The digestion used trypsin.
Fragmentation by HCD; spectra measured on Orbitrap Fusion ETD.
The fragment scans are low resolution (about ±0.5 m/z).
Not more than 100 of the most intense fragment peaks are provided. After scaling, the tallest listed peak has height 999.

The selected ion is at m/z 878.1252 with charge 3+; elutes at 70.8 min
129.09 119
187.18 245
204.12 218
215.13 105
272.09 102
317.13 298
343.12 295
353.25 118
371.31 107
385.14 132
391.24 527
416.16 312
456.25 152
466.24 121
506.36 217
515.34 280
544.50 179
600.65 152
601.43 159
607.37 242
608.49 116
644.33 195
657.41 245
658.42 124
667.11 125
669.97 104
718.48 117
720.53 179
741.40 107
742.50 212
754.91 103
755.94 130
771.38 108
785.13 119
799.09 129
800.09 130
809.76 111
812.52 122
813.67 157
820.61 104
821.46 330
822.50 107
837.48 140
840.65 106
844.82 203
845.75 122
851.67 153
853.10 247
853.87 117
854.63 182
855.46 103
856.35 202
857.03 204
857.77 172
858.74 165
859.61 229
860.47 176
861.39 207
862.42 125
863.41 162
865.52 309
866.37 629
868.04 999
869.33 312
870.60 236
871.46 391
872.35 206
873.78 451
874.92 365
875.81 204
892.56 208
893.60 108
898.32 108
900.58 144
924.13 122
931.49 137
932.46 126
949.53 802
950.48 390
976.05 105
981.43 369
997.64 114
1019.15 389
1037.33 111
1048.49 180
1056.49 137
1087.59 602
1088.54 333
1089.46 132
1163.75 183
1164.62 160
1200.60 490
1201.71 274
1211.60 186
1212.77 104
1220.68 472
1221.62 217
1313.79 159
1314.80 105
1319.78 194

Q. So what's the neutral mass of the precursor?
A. Mass (neutral) 2631.354 Da, computed as (m/z − 1.00728) × 3.

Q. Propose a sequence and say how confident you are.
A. [Carbamyl]-C[Carbamidomethyl]IVVEEGKEILVGDVGATITDPFK - 0.90

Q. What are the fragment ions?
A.
y9 949.53
b9 1087.59
y3 391.24
b10 1200.60
y12 1220.68
y9 isotope 950.48
b9 isotope 1088.54
y7 821.46
b3 416.16
b2 317.13
b4 515.34
b10 isotope 1201.71
b11^2 657.41
y5 607.37
b1 204.12
y4 506.36
y12 isotope 1221.62
y8 892.56
b5 644.33
y13 1319.78
y11 1163.75
y10 1048.49
y6 720.53
b9^2 544.50
y11 isotope 1164.62
b11 1313.79
y9-H2O 931.49
y1-H2O 129.09
y5 isotope 608.49
y8 isotope 893.60
y7 isotope 822.50
b11 isotope 1314.80

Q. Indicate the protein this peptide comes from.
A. Destrin (Dstn, Q9R0P5), residues 46 to 69.

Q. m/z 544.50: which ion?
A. m/z 544.50 represents b9^2, namely the first 9 residues (CIVVEEGKE), charge 2+.